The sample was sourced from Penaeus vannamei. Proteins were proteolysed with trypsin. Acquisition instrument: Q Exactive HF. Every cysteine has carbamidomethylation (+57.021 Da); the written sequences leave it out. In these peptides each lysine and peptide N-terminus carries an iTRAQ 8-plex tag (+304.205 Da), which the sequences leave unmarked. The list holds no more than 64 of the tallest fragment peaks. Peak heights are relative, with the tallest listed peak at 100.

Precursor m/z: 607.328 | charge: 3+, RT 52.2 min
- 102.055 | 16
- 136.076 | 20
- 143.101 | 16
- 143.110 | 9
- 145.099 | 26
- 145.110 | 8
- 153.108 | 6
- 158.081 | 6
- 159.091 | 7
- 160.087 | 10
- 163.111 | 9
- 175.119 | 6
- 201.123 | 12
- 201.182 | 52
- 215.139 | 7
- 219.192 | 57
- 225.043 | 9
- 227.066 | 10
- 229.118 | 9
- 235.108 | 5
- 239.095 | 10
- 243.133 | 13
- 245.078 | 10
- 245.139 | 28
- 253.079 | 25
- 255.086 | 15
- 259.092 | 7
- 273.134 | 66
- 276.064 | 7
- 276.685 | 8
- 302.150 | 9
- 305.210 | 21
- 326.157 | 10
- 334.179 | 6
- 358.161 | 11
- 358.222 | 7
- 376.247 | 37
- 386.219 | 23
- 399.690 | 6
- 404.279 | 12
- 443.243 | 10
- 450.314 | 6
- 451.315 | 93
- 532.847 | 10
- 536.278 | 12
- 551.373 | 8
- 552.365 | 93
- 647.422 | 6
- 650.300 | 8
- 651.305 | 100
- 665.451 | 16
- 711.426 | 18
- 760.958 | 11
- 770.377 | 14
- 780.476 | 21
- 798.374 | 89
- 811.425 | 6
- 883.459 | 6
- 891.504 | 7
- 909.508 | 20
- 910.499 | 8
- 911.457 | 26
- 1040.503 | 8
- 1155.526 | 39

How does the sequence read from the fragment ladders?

Precursor (3+) at m/z 607.328: neutral mass 1818.962 Da.

y series, read from the C-terminus, beginning at water plus a proton (19.018):
y1 451.315: +432.297 = K(+304.21)
y2 552.365: +101.050 = T
y3 665.451: +113.086 = L/I
y4 780.476: +115.025 = D
y5 909.508: +129.032 = E
End of the y ladder to MH+: 910.46 = residues not identified by this step

b ions in order from the N-terminus, measured from a proton (1.007):
b1 376.247: +375.240 = A with the terminal +304.21
b2 536.278: +160.031 = C(+57.02)
b3 651.305: +115.027 = D
b4 798.374: +147.069 = F
b5 911.457: +113.083 = L/I
b6 1040.503: +129.046 = E
b7 1155.526: +115.023 = D
MH+ - H2O - last b ion: 646.43 = residues not identified by this step

Spectrum assigned to ACDFLEDLTK (calc. 1818.965 Da). The masses do not tell L from I, so that choice is not read from the ladders.

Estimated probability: 0.99
Matched peaks: 102.055 (immonium E), 201.123 (int DL-CO), 215.139 (int LT), 227.066 (int ED-H2O), 229.118 (int DL), 243.133 (int LE), 245.078 (int ED), 276.064 (int CD), 276.685 (y2 2+), 305.210 (whole tag), 358.161 (int LED), 376.247 (b1), 451.315 (y1), 536.278 (b2), 552.365 (y2), 651.305 (b3), 665.451 (y3), 770.377 (a4), 780.476 (y4), 798.374 (b4), 883.459 (a5), 891.504 (y5-H2O), 909.508 (y5), 911.457 (b5), 1040.503 (b6), 1155.526 (b7)